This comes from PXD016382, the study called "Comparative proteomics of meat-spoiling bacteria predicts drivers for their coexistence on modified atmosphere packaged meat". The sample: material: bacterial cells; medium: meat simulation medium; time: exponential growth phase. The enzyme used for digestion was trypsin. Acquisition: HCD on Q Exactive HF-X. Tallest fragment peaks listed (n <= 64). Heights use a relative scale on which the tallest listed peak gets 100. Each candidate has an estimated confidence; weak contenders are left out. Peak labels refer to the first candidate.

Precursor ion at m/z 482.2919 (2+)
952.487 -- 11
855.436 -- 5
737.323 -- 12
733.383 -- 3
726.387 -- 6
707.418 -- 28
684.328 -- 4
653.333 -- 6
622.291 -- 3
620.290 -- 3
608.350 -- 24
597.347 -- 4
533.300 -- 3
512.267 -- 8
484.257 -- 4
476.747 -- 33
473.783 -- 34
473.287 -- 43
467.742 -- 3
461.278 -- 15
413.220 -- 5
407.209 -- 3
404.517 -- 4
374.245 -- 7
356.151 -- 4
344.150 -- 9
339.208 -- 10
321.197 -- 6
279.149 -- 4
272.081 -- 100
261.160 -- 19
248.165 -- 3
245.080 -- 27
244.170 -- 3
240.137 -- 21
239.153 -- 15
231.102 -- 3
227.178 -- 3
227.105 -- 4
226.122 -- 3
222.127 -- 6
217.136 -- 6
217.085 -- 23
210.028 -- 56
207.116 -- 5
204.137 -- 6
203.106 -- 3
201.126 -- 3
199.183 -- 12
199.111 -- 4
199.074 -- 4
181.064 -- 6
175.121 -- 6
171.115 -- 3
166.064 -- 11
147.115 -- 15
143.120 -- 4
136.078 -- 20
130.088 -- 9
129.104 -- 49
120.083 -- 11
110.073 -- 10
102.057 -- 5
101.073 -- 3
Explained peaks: 147.115 = y1 | 204.137 = y2 | 261.160 = y3 | 374.245 = y4 | 461.278 = y5 | 608.350 = y6 | 707.418 = y7 | 129.104 = y1-18 | 130.088 = y1-17 | 239.153 = b2-18 | 240.137 = b2-17 | 339.208 = b3-17 | 101.073 = a1 | 473.287 = precursor-18^2 | 473.783 = precursor-17^2 | 120.083 = imm. F
Assignment: QKVFSLGGK (prob. 0.99)
Elemental formula: C44H74N12O12; Calculated monoisotopic mass: 962.5549 Da; Matched intensity: 39%; Neutral mass: 962.569 Da